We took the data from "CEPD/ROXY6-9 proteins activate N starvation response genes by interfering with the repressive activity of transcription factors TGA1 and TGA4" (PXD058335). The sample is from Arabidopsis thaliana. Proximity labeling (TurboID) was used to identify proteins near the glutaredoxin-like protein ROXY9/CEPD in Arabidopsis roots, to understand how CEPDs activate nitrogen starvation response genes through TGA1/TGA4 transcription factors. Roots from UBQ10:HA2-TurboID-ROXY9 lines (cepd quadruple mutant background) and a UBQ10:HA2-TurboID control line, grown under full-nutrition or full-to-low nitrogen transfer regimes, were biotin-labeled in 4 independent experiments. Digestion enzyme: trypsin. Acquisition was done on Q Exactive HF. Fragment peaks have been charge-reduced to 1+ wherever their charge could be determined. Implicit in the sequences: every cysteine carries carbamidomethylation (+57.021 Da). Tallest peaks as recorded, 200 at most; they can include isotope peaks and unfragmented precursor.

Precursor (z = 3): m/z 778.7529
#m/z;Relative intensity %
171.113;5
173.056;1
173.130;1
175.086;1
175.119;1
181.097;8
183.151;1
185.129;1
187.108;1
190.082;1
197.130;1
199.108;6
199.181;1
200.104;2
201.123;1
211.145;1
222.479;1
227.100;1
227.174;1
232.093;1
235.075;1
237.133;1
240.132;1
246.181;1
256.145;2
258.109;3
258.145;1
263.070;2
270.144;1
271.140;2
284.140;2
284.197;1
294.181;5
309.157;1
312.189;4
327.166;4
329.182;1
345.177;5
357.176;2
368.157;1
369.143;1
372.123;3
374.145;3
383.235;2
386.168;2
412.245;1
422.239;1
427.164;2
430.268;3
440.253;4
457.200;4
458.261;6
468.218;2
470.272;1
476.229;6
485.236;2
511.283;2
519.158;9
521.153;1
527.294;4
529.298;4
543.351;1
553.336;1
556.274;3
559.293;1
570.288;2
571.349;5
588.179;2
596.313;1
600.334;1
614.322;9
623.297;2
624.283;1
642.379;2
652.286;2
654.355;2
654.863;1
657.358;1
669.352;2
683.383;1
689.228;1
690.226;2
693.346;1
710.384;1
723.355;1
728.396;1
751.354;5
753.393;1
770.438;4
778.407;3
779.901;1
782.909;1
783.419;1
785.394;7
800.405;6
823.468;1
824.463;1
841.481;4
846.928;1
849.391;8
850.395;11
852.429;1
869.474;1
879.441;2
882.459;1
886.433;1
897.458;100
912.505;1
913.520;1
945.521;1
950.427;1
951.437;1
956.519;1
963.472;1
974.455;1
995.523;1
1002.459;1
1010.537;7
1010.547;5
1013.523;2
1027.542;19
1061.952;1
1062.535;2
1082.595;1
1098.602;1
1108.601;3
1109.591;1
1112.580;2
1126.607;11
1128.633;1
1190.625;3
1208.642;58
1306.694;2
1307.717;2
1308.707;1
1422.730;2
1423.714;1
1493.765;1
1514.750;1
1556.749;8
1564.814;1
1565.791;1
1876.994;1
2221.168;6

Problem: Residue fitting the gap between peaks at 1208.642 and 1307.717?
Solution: Peak-to-peak difference 99.075; matches valine (V), residue mass 99.068.

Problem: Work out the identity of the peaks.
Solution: 171.113 b2; 173.130 int(SL-CO); 181.097 int(PT-H2O); 183.151 int(LP-CO); 185.129 int(IA); 197.130 int(VP); 199.108 int(PT); 199.181 int(LI-CO); 200.104 int(AQ); 201.123 int(SL); 211.145 int(LP); 227.174 int(LI); 232.093 int(GSS); 237.133 int(HV); 240.132 b3-H2O; 246.181 y2; 256.145 int(PW-CO); 258.109 int(AAD); 258.145 b3; 271.140 int(AQA); 284.140 int(PW); 294.181 int(PTL-H2O); 312.189 int(PTL); 327.166 b4-H2O; 345.177 b4; 357.176 int(AADV); 383.235 y3; 386.168 int(QAAD); 430.268 a5; 440.253 b5-H2O; 458.261 b5; 470.272 y4; 527.294 y5; 543.351 a6; 553.336 b6-H2O; 571.349 b6; 596.313 y6-H2O; 614.322 y6; 642.379 b7; 652.286 int(PWSGSH); 654.355 y12++; 770.438 b8; 782.909 y15++; 800.405 y7; 823.468 b9-H2O; 824.463 b9-NH3; 841.481 b9; 846.928 y16++; 879.441 y8-H2O; 882.459 y17++; 897.458 y8; 912.505 b10; 995.523 y19++; 1010.537 y9; 1027.542 b11; 1108.601 b12-H2O; 1109.591 b12-NH3; 1126.607 b12; 1190.625 y11-H2O; 1208.642 y11; 1306.694 b14-H2O; 1307.717 y12; 1422.730 y13; 1493.765 y14; 1564.814 y15; 1876.994 y18; 2221.168 y22

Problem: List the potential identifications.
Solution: IGSSLIAQAADVPTLPWSGSHVK [99%]

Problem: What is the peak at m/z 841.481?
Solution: The ion observed at m/z 841.481 is b9. It represents the first 9 residues (IGSSLIAQA), charge 1+.

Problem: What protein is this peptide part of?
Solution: Acetyl-CoA carboxylase 1 (ACC1, Q38970), residues 163 to 185; it is shared, with other genes numbering 8.

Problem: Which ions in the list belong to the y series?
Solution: y2, y3, y4, y5, y6, y7, y8, y9, y11, y12, y13, y14, y15, y16, y17, y18, y19 and y22.